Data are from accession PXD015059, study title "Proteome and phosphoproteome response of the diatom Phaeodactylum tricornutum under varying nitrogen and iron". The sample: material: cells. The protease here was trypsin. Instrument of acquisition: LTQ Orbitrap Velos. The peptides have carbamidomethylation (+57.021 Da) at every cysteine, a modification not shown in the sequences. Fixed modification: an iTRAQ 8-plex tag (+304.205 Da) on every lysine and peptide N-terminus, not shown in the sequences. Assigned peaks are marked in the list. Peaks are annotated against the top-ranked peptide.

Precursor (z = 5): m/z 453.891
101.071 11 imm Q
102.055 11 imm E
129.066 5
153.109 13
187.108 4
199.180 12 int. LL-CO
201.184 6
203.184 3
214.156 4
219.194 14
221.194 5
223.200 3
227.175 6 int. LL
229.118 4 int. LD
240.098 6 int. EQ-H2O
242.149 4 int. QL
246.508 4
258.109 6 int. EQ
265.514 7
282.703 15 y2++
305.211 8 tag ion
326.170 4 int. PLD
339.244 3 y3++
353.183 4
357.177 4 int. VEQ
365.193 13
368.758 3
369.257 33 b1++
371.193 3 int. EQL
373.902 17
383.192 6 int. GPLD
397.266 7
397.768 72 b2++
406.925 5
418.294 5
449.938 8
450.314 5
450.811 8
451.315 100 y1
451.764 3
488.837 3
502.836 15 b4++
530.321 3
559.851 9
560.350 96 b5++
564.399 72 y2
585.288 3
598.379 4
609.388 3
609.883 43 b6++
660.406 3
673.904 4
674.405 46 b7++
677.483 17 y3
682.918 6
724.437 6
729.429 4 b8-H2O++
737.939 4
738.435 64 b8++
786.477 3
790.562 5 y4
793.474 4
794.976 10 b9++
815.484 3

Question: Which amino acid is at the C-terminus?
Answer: K, that is, lysine.

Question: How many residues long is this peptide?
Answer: Its length is 12 residues.

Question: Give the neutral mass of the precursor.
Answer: Applying (m/z − 1.00728) × 5 yields 2264.419 Da.

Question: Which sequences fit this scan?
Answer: KGPLDVEQLLLK, high, 99%

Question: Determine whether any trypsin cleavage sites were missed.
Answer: After K1; 1 in total.